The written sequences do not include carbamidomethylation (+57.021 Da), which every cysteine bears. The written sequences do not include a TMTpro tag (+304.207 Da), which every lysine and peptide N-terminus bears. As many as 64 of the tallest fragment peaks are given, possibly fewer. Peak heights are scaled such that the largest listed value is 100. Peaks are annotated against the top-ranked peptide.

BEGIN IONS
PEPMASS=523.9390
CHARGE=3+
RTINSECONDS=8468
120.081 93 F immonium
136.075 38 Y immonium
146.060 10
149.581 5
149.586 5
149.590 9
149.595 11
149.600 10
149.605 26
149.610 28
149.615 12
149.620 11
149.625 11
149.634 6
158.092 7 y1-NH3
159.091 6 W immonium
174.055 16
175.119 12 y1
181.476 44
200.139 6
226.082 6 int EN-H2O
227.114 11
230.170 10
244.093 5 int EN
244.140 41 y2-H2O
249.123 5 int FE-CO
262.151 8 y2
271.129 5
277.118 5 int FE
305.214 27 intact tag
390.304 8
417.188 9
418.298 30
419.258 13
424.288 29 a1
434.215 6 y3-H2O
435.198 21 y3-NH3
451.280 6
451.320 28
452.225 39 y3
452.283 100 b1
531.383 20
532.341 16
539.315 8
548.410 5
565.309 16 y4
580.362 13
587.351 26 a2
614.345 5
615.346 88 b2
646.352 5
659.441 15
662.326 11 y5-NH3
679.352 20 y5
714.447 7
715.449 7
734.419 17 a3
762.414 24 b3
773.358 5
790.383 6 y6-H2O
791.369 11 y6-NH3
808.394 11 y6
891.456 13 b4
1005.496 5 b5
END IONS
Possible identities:
* FYFENLW(kyn)SR | probable, 90%
Mods: oxidation to kynurenine on W7
Molecular formula: C69[13C]7H105N15[15N]2O19
Monoisotopic mass: 1568.7948 Da
Error: +0.2 ppm
Intensity explained: 62%
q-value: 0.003
Precursor neutral mass: 1568.795 Da
Order not fixed by the main ion series: none

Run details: Organisms in this study: Homo sapiens and Mus musculus. The sample: run type: fraction series; material: hippocampus; tmt channels: wild type and Crbn knockout mice (4 each); fraction: 10. The proteins underwent trypsin digestion. Instrument: Orbitrap Eclipse; fragmentation: HCD.